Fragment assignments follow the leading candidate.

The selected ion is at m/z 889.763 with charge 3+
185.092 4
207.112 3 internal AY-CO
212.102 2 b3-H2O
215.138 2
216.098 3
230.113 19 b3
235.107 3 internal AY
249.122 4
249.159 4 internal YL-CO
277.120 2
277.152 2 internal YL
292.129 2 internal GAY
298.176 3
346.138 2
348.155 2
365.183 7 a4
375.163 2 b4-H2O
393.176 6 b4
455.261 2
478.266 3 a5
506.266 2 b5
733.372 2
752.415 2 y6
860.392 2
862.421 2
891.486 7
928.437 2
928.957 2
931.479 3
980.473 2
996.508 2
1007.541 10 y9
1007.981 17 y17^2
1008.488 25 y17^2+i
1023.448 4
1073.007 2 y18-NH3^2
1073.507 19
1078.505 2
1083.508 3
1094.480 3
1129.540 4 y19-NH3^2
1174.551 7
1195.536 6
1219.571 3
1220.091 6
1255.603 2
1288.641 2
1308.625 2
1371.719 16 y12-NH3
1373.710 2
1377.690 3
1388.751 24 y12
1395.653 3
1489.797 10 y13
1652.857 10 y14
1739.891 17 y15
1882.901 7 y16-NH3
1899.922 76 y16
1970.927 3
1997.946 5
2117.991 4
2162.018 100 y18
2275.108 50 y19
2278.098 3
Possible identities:
1. TGAYLFDC(+57.02)SYTPQRPGTHQVNVR	99%
Mods: carbamidomethylation on C8
Monoisotopic mass: 2666.2660 Da
Neutral mass: 2666.267 Da
Stretches of unproven order: T1-A3, P12-R14, P15-T17, H18-R23

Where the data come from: Material from Schistosoma mansoni was analysed. Sample details: material: male posterior third (back end); time: adult, 45 days after mouse infection; sex: male. The enzyme used for digestion was trypsin.